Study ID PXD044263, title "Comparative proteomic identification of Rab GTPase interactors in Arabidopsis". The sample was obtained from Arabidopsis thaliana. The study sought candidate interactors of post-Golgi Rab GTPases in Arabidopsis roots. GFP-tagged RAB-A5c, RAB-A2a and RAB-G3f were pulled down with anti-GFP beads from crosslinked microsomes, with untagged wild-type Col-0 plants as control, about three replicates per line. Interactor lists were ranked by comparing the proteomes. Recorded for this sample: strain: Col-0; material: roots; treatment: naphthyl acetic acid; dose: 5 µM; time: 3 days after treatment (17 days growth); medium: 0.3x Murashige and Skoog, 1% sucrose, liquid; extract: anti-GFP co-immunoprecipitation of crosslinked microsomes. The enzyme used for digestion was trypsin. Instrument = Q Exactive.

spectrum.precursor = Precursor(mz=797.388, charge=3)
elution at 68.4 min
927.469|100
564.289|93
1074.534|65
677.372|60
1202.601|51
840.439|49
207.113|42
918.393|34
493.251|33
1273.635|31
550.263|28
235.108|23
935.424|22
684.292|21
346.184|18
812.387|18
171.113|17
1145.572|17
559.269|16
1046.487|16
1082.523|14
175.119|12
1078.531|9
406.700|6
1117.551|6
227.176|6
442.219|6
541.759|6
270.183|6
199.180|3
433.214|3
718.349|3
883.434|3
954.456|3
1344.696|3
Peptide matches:
1) FSPGREEDKAAGAFSYIAFGGGR | 99%
Mods: none; Elemental formula: C107H156N30O33; Matched intensity: 85%; Backbone bonds with an ion: 14 of 22; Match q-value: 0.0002; Protein: Sterol 14-demethylase (CYP51G1, Q9SAA9); Organism: Arabidopsis thaliana; Measured neutral mass: 2389.142 Da; Residues the ladder does not order: F1-S2, P3-D8
Assignments:
- 927.469: y(9)
- 564.289: y(6)
- 1074.534: y(10)
- 677.372: y(7)
- 1202.601: y(12)
- 840.439: y(8)
- 207.113: a(2)
- 918.393: b(8)
- 493.251: y(5)
- 1273.635: y(13)
- 550.263: b(10)-H2O 2+
- 235.108: b(2)
- 684.292: internal-PGREED
- 346.184: y(4)
- 1145.572: y(11)
- 559.269: b(10) 2+
- 1046.487: b(9)
- 175.119: y(1)
- 1078.531: y(21) 2+